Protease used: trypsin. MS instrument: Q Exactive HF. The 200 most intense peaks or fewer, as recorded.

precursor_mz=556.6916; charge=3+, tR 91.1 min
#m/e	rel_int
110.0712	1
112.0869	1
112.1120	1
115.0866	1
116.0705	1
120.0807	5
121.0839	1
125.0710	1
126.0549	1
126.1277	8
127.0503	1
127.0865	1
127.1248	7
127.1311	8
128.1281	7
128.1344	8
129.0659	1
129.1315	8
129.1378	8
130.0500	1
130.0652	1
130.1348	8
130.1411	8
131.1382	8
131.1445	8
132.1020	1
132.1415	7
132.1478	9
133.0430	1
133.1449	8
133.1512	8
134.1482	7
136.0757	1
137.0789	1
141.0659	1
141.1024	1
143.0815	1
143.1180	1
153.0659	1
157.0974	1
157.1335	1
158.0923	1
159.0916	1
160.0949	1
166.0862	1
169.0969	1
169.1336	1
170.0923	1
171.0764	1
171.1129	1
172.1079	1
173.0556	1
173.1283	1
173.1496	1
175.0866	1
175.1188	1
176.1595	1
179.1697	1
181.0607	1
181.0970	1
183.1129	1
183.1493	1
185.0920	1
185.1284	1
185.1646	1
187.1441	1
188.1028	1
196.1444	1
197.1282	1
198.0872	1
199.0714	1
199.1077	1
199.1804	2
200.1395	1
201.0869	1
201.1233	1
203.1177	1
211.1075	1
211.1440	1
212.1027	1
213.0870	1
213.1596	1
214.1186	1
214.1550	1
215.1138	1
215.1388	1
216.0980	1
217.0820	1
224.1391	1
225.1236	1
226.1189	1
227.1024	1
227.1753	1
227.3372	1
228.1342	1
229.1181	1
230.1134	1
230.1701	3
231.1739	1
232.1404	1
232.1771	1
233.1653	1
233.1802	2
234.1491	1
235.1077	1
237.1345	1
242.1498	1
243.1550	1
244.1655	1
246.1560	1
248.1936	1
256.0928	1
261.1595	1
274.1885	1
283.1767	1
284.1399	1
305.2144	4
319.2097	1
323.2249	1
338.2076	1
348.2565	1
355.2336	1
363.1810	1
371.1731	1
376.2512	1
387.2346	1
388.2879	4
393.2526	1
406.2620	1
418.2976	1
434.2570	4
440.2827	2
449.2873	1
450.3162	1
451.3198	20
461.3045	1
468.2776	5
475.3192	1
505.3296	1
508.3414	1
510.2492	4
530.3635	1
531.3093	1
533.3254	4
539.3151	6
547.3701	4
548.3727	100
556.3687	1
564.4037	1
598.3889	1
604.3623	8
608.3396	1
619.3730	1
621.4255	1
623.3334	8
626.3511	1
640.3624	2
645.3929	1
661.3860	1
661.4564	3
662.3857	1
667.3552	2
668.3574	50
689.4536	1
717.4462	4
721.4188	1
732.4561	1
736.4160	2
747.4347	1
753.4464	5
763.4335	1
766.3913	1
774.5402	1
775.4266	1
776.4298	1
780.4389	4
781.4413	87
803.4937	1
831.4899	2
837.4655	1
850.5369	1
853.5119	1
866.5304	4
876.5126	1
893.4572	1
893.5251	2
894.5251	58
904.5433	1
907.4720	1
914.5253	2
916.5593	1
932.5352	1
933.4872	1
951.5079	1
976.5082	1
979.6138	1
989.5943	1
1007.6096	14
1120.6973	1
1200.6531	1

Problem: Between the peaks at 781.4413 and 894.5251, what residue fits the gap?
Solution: Difference 113.0838, in line with leucine or isoleucine (L/I) (residue mass 113.0841).

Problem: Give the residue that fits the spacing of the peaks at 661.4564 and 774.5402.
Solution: Gap 113.0838: leucine or isoleucine (L/I), residue mass 113.0841.

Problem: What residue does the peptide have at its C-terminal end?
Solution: Lysine (K).

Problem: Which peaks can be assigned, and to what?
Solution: 126.1277 reporter ion, 127.1248 reporter ion, 127.1311 reporter ion, 128.1281 reporter ion, 128.1344 reporter ion, 129.1315 reporter ion, 129.1378 reporter ion, 130.1348 reporter ion, 130.1411 reporter ion, 131.1382 reporter ion, 131.1445 reporter ion, 132.1415 reporter ion, 132.1478 reporter ion, 133.1449 reporter ion, 133.1512 reporter ion, 134.1482 reporter ion, 136.0757 Y immonium, 137.0789 Y immonium M+1, 183.1493 int(IP-CO), 199.1804 int(LL-CO), 201.0869 int(AE), 211.1440 int(IP), 227.1753 int(LL), 305.2144 whole tag, 440.2827 a1, 451.3198 y1, 468.2776 b1, 530.3635 y2-H2O, 539.3151 b2, 548.3727 y2, 640.3624 a3, 661.4564 y3, 668.3574 b3, 753.4464 a4, 763.4335 b4-H2O, 774.5402 y4, 781.4413 b4, 866.5304 a5, 876.5126 b5-H2O, 894.5251 b5, 979.6138 a6, 989.5943 b6-H2O, 1007.6096 b6, 1120.6973 b7

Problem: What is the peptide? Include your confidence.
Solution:
1. (+304.21)-YAELLLIPK(+304.21) [99%]

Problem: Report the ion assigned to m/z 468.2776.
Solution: The signal at m/z 468.2776 is annotated b1: the first residue (Y), charge 1+.

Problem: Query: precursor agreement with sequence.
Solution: Expected m/z 556.6912; deviation +0.7 ppm.

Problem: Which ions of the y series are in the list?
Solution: y1, y2, y3 and y4.